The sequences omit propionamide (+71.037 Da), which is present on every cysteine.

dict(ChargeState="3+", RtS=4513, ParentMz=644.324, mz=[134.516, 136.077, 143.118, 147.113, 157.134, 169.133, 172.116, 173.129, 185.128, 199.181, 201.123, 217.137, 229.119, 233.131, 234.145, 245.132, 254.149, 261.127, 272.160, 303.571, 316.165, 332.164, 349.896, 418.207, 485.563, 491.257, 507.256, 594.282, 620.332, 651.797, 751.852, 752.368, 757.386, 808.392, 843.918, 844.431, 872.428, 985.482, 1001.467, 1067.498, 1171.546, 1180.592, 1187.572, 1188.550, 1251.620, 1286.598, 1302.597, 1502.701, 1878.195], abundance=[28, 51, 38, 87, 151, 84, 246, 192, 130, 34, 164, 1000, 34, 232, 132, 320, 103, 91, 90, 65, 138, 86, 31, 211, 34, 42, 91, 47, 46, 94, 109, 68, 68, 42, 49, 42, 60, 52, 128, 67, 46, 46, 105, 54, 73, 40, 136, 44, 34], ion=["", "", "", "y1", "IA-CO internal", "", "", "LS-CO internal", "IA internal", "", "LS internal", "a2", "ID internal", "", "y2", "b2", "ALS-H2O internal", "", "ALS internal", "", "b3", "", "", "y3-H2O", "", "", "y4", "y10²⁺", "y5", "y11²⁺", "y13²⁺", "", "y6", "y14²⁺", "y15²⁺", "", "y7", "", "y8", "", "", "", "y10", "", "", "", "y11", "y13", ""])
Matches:
- MIALSIDSVEDHLAW[+15.9949]SK 0.75
Precursor neutral mass: 1929.950 Da

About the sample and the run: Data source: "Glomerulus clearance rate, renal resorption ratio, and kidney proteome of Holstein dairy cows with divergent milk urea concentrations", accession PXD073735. Origin (species): Bos taurus. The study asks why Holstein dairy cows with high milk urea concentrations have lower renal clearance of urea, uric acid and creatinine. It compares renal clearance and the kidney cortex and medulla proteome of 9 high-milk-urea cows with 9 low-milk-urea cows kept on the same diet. Conditions of this sample: strain: German Holstein; material: kidney cortex and medulla; medium: total mixed ration, 15% crude protein. Digested with trypsin. Spectra from Q Exactive HF.